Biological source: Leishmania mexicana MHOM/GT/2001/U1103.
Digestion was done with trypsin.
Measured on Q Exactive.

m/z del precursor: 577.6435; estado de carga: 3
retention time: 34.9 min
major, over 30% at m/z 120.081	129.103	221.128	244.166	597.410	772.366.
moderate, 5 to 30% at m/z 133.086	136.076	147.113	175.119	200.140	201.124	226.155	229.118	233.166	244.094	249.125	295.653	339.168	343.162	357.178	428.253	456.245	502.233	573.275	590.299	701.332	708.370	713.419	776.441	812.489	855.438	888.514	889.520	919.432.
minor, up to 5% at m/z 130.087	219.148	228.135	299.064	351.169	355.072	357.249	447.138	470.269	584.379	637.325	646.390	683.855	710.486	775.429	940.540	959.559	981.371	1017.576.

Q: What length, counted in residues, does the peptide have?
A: Residue count: 15.

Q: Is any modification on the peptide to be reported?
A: Yes. What should be reported: oxidation on M4.

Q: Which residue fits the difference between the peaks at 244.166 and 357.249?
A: Peak-to-peak difference 113.083; matches leucine or isoleucine (L/I), residue mass 113.084.

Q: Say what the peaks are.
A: 147.113 = y1 +K, 244.166 = y2 +P, 357.249 = y3 +I, 584.379 = y5 +NL, 713.419 = y6 +E, 812.489 = y7 +V, 959.559 = y8 +F, 226.155 = b2 +KP, 502.233 = b4 +EM(ox), 573.275 = b5 +A, 701.332 = b6 +Q, 351.169 = b6++, 772.366 = b7 +A, 919.432 = b8 +F, 129.103 = y1-H2O, 130.087 = y1-NH3, 708.370 = b7-CH4SO, 855.438 = b8-CH4SO, 200.140 = internal-NL-CO, 201.124 = internal-VE-CO, 228.135 = internal-NL, 229.118 = internal-VE, 244.094 = internal-EN, 339.168 = internal-ENL-H2O, 343.162 = internal-VEN, 357.178 = internal-ENL, 456.245 = internal-VENL, 120.081 = immonium F

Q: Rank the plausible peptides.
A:
- KPEM(ox)AQAFVENLIPK	very high, 98%

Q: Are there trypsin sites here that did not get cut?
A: No.